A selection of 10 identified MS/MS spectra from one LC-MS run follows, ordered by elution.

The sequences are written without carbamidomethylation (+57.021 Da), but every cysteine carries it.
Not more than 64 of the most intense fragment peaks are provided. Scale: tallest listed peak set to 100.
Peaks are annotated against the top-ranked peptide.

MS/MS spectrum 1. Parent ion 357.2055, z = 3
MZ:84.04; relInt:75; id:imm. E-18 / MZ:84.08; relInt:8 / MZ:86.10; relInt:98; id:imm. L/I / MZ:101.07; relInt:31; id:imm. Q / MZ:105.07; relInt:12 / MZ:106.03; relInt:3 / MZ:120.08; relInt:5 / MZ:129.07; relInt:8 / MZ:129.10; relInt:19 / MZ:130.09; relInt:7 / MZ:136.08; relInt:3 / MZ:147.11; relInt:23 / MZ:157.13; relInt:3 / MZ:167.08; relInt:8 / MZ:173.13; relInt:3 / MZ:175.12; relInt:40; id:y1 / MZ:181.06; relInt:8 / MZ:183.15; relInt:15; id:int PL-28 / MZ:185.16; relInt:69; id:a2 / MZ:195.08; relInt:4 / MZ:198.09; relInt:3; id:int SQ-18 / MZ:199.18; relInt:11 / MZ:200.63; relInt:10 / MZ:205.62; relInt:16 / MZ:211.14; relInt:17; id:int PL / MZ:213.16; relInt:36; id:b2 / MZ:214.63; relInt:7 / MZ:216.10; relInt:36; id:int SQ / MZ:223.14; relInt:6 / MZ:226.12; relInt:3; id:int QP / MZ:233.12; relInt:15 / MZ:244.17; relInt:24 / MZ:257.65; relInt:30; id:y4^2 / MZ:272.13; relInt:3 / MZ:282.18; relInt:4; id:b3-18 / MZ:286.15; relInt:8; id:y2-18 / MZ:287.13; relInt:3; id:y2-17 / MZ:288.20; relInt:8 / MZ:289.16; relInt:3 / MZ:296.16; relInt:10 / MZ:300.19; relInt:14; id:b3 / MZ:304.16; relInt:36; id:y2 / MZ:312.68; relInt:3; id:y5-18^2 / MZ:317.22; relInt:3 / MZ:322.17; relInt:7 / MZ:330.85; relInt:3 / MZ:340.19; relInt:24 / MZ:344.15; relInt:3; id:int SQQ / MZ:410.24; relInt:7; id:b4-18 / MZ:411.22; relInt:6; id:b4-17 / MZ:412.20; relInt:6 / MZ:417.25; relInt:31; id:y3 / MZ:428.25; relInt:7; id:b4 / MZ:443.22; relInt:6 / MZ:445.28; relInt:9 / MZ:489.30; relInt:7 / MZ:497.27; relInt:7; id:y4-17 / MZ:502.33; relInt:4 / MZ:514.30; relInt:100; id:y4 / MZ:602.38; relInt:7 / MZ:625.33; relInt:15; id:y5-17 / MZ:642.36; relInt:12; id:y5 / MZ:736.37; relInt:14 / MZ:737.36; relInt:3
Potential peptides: {"VISQQPLER": "99%"}

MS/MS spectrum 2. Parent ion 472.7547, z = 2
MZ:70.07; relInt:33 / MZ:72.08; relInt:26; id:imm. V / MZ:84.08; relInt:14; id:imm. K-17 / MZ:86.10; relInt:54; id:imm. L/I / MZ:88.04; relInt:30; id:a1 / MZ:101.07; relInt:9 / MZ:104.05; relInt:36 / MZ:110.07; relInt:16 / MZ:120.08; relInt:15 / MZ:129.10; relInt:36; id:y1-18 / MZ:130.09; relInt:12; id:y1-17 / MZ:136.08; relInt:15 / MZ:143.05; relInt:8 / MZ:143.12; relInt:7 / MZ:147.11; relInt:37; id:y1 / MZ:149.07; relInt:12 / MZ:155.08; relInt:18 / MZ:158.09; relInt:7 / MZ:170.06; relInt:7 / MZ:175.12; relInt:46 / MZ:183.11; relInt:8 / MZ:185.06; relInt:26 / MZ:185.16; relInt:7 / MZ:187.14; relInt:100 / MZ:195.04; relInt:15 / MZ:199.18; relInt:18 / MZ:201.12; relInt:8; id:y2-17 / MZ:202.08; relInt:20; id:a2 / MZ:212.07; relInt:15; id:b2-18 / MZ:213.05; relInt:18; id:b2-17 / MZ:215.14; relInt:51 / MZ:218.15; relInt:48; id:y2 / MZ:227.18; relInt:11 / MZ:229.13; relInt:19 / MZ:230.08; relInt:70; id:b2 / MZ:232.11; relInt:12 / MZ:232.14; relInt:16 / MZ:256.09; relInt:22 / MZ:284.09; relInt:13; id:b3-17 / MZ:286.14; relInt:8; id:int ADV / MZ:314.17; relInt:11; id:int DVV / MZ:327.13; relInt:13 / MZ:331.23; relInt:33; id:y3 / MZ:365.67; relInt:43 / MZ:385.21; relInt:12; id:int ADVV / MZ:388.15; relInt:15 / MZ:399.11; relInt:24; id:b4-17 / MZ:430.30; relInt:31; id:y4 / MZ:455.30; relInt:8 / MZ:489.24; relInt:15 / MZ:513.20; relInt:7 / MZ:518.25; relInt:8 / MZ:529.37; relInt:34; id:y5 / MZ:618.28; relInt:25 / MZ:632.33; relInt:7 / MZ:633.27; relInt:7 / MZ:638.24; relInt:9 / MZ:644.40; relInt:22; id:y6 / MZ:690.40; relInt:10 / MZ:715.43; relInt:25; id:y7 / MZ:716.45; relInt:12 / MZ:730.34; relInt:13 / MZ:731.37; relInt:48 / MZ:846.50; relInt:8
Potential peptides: {"DNADVVIAK": "99%"}

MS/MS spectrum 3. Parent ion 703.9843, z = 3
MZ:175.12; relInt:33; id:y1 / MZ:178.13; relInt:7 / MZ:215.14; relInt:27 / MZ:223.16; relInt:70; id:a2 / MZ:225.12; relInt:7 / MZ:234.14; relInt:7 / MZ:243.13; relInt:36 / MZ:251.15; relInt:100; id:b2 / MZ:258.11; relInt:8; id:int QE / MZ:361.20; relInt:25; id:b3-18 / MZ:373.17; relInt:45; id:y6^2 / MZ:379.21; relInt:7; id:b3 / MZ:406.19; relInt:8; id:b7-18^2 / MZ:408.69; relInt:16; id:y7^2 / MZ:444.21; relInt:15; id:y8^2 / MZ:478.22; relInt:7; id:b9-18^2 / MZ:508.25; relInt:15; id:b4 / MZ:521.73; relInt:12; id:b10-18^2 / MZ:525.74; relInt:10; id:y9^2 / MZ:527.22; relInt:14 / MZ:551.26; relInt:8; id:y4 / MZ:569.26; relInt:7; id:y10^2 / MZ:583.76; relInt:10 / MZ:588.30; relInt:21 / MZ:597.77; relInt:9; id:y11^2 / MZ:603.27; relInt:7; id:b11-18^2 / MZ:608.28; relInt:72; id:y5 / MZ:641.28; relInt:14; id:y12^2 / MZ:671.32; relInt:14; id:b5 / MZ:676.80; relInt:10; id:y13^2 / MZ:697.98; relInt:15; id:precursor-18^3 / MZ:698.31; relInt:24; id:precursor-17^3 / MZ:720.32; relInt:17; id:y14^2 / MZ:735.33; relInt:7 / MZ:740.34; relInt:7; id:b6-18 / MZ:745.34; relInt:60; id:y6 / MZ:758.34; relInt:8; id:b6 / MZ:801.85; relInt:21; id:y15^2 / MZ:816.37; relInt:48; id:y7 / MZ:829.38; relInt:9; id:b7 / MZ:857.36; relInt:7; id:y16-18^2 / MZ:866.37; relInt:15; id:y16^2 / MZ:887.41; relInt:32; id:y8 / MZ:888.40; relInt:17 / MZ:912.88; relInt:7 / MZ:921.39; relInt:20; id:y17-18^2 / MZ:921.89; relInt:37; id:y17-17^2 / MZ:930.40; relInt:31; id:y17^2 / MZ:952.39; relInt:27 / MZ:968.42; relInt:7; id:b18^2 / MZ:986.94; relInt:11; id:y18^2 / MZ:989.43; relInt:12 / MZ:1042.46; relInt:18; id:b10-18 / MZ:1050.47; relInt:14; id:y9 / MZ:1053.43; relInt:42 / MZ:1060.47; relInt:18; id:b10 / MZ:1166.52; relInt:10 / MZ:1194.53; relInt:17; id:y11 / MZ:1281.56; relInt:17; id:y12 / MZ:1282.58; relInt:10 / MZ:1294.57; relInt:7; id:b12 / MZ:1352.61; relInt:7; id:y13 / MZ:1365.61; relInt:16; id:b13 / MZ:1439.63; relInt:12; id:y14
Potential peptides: {"HLQEYSASGSYAAHGNFDR": "99%"}
Likely also present: ELITGCM(ox)PQESK (2+), giving 234.14 (y2), 243.13 (b2), 588.30 (y5), 735.33 (y6), 952.39 (y8), 1053.43 (y9), 1166.52 (y10)

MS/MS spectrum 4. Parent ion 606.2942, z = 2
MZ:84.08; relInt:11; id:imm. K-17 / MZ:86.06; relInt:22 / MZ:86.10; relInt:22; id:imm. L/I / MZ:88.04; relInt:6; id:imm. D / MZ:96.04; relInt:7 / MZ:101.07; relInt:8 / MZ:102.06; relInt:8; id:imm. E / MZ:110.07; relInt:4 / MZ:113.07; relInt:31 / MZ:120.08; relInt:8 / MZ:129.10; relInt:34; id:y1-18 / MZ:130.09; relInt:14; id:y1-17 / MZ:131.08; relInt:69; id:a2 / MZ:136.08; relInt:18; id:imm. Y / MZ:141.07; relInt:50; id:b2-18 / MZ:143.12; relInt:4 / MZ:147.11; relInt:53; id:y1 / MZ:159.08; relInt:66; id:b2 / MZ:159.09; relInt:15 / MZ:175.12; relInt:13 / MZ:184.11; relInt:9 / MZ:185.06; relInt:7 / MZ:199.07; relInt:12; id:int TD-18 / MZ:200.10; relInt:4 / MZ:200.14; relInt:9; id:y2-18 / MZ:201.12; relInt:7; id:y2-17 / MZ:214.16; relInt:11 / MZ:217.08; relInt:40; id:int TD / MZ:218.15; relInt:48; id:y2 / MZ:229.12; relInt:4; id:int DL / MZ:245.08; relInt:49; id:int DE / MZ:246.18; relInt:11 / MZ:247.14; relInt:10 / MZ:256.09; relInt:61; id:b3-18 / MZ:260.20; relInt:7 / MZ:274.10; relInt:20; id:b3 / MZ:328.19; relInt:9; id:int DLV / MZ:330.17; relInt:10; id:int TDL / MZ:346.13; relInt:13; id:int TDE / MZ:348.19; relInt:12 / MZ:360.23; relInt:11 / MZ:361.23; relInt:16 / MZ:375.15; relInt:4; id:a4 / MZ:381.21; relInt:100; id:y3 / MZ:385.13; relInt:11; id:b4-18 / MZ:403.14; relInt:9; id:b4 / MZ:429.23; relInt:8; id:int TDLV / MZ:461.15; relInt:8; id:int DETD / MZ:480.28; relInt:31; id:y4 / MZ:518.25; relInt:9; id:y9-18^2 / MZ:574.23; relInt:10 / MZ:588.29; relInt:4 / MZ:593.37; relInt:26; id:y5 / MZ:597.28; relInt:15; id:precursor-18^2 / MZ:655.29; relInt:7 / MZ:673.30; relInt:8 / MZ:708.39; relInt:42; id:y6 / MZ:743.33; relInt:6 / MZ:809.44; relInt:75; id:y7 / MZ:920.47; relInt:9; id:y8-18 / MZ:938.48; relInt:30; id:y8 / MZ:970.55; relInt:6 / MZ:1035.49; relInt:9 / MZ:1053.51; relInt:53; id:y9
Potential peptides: {"GTDETDLVYAK": "99%"}

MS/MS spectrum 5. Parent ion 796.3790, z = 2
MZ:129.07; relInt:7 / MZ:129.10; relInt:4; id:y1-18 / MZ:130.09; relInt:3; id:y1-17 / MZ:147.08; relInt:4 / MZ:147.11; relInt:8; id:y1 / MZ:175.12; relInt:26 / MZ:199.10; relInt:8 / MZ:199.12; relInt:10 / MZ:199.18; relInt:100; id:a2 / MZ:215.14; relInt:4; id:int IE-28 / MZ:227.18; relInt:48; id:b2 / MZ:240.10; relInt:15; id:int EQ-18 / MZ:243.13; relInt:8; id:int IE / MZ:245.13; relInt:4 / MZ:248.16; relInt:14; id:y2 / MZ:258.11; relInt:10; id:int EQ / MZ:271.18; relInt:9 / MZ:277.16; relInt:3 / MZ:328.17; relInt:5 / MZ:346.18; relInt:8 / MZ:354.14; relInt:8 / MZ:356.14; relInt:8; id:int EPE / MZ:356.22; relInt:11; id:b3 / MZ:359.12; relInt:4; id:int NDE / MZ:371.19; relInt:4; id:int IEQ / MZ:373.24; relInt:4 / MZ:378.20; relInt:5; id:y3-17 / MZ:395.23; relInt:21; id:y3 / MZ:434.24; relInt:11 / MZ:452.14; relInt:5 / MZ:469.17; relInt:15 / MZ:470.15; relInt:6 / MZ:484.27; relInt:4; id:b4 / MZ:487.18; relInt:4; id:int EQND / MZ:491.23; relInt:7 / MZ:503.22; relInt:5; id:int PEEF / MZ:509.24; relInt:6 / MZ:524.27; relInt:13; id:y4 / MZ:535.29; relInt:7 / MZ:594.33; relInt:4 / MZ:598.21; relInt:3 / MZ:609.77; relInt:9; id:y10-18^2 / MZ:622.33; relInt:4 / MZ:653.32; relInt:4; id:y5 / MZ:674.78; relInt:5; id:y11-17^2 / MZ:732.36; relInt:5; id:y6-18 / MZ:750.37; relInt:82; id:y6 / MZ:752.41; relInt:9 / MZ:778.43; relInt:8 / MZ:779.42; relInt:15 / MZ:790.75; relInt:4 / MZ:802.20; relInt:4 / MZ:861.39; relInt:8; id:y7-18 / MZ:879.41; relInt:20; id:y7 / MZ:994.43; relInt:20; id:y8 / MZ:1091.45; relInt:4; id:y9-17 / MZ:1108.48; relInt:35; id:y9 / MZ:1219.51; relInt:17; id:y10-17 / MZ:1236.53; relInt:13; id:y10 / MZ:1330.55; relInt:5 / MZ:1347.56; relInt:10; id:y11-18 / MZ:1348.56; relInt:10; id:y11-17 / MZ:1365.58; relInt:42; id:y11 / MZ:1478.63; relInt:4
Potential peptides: {"IIEQNDEPEEFTK": "99%"}

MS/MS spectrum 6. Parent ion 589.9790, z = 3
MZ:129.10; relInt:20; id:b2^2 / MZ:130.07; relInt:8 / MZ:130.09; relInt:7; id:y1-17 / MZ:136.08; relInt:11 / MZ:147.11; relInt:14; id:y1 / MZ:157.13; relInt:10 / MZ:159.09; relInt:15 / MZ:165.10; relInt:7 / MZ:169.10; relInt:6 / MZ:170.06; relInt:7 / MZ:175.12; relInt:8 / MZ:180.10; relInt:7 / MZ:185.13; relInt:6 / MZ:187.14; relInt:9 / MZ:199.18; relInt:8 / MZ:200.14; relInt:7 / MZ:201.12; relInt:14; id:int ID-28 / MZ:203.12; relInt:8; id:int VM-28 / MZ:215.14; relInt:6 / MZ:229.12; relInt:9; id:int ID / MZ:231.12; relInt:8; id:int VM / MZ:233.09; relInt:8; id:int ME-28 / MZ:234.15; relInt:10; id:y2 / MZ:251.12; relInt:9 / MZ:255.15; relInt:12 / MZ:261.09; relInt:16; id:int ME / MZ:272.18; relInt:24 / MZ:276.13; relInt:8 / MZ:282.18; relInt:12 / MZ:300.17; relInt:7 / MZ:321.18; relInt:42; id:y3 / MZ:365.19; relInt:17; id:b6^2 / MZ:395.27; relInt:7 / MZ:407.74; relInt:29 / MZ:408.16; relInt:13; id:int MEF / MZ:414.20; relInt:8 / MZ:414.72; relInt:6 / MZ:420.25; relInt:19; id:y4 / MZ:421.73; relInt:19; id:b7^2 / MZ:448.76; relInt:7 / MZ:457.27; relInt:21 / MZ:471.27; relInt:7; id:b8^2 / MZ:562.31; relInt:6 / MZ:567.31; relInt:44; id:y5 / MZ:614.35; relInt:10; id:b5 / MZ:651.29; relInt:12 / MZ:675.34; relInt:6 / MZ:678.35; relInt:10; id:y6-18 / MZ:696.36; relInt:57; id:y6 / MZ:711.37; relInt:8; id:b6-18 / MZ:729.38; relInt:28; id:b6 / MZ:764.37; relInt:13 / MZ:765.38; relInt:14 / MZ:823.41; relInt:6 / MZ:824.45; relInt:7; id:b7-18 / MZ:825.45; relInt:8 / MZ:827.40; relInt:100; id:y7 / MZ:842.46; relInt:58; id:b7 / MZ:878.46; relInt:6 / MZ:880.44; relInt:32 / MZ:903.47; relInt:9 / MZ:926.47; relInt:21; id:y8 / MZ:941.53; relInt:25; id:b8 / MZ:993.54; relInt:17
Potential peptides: {"KKEIDDLVMEFVSSK": "99%"}

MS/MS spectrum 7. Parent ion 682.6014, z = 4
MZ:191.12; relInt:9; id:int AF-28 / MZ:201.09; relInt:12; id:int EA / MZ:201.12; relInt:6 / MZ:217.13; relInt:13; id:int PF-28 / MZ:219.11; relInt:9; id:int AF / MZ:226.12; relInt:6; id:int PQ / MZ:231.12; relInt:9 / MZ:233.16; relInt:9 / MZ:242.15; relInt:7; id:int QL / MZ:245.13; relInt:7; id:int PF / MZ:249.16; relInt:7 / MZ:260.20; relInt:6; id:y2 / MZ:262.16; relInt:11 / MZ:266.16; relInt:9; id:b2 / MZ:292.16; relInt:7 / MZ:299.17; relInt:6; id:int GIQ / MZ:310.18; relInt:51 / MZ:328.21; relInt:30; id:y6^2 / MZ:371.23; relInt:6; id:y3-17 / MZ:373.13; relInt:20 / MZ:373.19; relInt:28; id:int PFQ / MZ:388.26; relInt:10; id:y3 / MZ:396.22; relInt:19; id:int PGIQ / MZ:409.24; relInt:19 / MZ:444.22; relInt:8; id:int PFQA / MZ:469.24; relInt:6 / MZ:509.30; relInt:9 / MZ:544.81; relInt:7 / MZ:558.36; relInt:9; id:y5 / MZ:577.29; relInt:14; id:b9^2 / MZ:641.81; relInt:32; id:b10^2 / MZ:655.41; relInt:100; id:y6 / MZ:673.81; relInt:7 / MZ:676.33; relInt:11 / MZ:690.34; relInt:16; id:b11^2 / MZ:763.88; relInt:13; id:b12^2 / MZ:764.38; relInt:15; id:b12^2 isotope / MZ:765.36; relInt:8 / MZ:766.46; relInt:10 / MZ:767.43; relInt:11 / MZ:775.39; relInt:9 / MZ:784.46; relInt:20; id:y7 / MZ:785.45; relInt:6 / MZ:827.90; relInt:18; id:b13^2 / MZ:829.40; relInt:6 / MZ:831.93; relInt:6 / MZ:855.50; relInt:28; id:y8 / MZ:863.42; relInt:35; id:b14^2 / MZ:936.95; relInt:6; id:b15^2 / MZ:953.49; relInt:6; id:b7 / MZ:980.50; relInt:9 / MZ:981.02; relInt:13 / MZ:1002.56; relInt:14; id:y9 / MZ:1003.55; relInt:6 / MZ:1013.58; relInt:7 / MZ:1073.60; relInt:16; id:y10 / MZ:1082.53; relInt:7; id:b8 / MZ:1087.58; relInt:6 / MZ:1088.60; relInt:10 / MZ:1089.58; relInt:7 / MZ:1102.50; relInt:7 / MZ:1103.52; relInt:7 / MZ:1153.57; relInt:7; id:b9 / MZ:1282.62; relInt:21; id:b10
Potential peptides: {"KHPQLYWEAEPFQAFAEPGIQIK": "99%"}

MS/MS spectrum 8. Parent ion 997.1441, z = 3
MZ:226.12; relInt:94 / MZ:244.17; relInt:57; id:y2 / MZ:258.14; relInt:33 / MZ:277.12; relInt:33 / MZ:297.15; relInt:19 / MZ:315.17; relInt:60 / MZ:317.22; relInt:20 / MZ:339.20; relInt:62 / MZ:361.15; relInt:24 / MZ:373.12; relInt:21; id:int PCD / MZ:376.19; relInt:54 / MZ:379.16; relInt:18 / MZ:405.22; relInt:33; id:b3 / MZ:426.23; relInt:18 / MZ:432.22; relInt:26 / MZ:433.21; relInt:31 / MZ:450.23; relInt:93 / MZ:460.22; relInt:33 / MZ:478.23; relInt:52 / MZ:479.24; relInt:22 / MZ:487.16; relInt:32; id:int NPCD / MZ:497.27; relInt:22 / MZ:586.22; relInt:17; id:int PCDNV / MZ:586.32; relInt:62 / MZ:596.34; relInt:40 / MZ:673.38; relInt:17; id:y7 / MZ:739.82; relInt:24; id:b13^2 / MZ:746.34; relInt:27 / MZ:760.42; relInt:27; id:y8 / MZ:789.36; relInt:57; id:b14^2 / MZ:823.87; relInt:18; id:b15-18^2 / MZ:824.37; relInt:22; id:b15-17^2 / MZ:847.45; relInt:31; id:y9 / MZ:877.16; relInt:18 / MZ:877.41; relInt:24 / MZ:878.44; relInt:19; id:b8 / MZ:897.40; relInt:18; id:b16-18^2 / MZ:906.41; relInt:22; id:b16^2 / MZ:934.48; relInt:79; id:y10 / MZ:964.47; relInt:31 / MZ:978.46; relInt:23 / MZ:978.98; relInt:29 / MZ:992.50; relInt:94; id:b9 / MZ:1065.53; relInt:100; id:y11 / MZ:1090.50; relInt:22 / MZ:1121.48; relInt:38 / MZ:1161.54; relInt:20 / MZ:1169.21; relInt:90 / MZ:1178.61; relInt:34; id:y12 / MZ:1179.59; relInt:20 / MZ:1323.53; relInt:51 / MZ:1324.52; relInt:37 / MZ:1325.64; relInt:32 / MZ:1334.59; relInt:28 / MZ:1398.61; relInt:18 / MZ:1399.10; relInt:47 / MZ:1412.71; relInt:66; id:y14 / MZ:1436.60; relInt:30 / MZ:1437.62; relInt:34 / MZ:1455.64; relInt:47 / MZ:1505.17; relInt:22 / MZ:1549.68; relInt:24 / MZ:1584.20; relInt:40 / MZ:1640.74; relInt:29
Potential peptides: {"TFRPFTGANPCDNVSFIMSSSGTTGLPK": "90%"}

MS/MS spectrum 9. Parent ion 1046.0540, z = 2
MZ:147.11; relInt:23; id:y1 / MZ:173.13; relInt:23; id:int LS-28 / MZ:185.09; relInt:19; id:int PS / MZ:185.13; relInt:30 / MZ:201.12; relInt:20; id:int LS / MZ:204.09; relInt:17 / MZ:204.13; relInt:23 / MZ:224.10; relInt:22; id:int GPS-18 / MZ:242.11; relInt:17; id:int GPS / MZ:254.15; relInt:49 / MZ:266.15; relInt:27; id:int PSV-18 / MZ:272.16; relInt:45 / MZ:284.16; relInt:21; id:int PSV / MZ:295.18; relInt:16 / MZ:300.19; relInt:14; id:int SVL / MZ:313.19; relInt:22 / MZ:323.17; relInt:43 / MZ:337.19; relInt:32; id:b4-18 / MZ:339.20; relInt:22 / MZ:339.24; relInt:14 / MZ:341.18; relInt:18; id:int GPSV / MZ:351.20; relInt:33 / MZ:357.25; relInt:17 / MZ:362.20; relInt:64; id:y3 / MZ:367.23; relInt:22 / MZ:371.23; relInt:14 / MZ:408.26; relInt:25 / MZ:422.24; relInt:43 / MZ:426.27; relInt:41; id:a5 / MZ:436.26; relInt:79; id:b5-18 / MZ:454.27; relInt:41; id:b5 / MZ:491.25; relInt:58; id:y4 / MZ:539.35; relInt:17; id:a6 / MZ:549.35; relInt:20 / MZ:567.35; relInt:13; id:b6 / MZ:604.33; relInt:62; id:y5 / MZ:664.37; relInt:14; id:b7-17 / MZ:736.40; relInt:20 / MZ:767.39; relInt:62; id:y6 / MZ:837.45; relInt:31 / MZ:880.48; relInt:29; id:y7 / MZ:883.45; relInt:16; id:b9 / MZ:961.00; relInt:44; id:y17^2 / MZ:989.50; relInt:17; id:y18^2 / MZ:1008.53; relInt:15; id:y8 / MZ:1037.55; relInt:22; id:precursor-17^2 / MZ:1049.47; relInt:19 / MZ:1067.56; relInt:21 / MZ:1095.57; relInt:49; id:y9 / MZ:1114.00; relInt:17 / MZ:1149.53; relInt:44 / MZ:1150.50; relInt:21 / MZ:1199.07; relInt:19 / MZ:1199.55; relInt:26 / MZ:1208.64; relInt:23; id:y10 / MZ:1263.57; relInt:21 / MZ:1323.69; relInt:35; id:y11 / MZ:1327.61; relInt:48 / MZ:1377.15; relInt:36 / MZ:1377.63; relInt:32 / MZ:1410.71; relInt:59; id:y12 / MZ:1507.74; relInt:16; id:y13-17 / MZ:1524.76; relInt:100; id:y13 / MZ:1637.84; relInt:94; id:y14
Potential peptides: {"IGPSVLNSDLSQLYLESQK": "99%"}

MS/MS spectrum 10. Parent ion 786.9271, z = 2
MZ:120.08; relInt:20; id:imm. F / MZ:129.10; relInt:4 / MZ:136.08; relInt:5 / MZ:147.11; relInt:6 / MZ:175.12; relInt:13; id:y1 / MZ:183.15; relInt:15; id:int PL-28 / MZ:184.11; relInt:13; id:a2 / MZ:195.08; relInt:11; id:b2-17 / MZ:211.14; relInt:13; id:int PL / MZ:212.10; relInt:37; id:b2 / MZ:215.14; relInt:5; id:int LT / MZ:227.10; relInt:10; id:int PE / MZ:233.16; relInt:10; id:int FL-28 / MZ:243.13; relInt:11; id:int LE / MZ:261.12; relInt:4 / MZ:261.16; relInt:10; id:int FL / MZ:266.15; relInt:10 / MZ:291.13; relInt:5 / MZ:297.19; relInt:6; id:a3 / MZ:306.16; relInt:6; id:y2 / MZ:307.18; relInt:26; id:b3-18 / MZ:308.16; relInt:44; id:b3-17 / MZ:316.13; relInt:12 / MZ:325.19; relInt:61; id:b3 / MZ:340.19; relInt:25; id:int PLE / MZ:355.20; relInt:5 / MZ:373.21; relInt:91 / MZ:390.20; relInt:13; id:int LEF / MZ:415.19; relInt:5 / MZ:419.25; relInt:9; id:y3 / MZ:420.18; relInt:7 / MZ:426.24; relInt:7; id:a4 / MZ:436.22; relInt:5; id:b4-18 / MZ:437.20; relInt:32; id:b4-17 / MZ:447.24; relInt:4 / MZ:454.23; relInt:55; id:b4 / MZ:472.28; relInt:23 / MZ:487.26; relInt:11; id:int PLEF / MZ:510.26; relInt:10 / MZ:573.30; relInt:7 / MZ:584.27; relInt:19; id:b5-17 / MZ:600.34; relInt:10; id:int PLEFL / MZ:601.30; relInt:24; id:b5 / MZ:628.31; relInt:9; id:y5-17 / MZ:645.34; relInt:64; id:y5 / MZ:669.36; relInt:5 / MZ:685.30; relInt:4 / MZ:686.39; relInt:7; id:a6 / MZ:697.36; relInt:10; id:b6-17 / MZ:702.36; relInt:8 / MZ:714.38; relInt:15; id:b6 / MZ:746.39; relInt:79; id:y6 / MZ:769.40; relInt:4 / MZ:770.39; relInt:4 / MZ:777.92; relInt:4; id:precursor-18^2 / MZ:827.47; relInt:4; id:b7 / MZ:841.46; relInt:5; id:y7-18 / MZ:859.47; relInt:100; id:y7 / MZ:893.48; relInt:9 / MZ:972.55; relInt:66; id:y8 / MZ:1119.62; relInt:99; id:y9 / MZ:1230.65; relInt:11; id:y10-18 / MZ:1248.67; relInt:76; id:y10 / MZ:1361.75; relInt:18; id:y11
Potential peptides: {"NPLEFLLTPEIMR": "99%"}

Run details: The sample was taken from Psylliodes chrysocephalus. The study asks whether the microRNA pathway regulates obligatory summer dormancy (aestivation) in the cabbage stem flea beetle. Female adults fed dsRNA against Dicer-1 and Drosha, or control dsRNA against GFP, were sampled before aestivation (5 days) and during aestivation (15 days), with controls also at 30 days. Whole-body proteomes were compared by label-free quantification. The sample: material: whole body, adult females (pool of 4). Enzyme: trypsin. Instrument used: Q Exactive. Fragmentation used: HCD.